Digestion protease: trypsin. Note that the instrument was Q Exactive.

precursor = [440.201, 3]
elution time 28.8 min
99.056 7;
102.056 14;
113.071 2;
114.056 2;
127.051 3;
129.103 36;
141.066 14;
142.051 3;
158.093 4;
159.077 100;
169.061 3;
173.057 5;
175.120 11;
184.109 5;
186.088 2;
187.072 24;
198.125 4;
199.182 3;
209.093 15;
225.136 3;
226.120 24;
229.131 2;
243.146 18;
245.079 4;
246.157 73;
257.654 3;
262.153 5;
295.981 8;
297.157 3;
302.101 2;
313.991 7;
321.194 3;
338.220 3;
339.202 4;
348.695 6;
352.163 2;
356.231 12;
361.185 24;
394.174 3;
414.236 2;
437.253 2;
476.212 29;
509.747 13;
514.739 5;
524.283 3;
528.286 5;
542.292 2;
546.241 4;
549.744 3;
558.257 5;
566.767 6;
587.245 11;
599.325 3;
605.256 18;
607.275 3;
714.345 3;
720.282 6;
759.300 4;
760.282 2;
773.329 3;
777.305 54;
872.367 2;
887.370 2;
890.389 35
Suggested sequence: DANKIGDEDDAR
Confidence: secure
Runners-up: none
Modifications: none
Monoisotopic mass: 1317.5797 Da
Neutral mass: 1317.581 Da
Residues the ladder does not order: D1-A2
Fragment ions:
| m/z | ion |
|---|---|
| 102.056 | immonium E |
| 158.093 | y1-NH3 |
| 159.077 | a2 |
| 169.061 | b2-H2O |
| 173.057 | int(GD) |
| 175.120 | y1 |
| 186.088 | int(AN) |
| 187.072 | b2 |
| 229.131 | y2-NH3 |
| 243.146 | int(NK) |
| 245.079 | int(DE) |
| 246.157 | y2 |
| 302.101 | int(GDE) |
| 356.231 | int(NKI) |
| 361.185 | y3 |
| 414.236 | int(KIGD) |
| 476.212 | y4 |
| 509.747 | y9++ |
| 524.283 | b5-H2O |
| 542.292 | b5 |
| 558.257 | y10-NH3++ |
| 566.767 | y10++ |
| 587.245 | y5-H2O |
| 605.256 | y5 |
| 714.345 | b7 |
| 720.282 | y6 |
| 759.300 | y7-H2O |
| 760.282 | y7-NH3 |
| 777.305 | y7 |
| 890.389 | y8 |